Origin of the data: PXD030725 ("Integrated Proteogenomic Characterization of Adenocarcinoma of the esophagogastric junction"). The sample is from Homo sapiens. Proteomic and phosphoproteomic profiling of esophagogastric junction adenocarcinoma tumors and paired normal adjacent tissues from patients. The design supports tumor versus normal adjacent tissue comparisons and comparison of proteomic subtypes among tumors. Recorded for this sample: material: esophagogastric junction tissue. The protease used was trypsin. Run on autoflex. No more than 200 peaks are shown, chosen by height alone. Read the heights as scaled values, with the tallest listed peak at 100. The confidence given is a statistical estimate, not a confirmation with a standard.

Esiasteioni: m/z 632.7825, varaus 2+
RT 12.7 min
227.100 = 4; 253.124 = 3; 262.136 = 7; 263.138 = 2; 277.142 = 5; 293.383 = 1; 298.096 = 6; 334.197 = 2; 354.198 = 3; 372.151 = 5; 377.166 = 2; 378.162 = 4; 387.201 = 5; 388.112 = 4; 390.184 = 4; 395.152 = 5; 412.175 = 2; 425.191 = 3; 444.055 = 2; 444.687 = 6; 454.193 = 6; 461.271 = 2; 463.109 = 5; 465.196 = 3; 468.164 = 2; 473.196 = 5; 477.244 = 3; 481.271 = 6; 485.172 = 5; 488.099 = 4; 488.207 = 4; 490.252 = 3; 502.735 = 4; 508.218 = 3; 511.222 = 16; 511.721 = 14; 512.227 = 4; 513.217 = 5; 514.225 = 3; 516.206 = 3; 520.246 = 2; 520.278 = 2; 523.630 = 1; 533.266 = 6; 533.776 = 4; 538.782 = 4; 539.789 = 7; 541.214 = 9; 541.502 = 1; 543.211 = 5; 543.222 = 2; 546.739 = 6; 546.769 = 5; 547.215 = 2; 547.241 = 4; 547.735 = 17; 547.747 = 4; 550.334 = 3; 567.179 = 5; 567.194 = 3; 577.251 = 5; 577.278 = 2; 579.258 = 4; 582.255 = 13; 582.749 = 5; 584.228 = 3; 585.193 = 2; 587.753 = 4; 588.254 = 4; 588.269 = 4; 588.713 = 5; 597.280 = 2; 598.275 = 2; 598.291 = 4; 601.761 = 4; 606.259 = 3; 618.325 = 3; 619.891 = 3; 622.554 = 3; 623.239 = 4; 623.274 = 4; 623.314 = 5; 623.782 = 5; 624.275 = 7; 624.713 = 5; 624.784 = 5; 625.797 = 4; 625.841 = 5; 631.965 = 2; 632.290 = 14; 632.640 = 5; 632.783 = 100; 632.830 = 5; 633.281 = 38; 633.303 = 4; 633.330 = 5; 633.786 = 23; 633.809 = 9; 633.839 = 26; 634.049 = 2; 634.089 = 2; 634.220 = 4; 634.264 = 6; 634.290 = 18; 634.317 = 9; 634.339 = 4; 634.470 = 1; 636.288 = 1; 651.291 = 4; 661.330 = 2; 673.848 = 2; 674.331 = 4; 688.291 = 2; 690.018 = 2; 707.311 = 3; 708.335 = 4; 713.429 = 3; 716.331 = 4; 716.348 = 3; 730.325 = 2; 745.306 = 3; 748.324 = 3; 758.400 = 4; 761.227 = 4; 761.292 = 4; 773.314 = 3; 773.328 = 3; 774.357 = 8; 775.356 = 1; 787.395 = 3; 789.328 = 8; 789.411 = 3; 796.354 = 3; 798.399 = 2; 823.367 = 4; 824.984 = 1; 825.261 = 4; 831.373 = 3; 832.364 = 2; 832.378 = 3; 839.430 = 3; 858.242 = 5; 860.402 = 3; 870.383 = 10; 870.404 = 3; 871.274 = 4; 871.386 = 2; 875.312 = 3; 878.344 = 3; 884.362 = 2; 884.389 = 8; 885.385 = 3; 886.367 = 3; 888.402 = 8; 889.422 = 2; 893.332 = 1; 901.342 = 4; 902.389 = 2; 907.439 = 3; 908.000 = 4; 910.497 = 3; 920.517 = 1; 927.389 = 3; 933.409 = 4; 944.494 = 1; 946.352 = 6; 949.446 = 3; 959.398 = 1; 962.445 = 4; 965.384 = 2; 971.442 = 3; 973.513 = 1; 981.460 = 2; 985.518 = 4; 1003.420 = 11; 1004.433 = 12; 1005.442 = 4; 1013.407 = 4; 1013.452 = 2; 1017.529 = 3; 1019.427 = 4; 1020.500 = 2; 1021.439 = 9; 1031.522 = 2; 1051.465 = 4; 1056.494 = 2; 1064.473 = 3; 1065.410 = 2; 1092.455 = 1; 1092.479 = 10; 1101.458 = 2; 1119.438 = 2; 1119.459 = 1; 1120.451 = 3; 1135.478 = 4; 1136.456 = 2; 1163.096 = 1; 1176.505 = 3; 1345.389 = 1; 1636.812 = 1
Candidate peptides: {"TAAHC(cam)FTVDDK": 0.99}
Error: -3.9 ppm
Intensity explained: 37%
Protein: Complement factor B (CFB, P00751)
Position in protein: 523-533
Organism: Homo sapiens
Precursor neutral mass: 1263.550 Da
Peptide ends: one end was not made by the enzyme
Peaks accounted for: y2 at 262.136, y3 at 377.166, y5 at 577.278, y7 at 884.389, y8 at 1021.439, y8(2+) at 511.222, y9 at 1092.479, y9(2+) at 546.739, y10(2+) at 582.255, b5 at 541.214, b6 at 688.291, b7 at 789.328, b8 at 888.402, b9 at 1003.420, y6-NH3 at 707.311, y8-NH3 at 1004.433, b8-H2O at 870.383, a5 at 513.217, a8 at 860.402, parent-H2O(2+) at 623.782, parent-NH3(2+) at 624.275, parent(2+) at 632.783, int(C(cam)FTV) at 508.218, y2+i at 263.138, y8(2+)+i at 511.721, y8(2+)+2i at 512.227, a5+i at 514.225, y9(2+)+i at 547.241, y9(2+)+2i at 547.747, parent(2+)+i at 633.281, parent(2+)+2i at 633.786, b8-H2O+i at 871.386, y7+i at 885.385, y8-NH3+i at 1005.442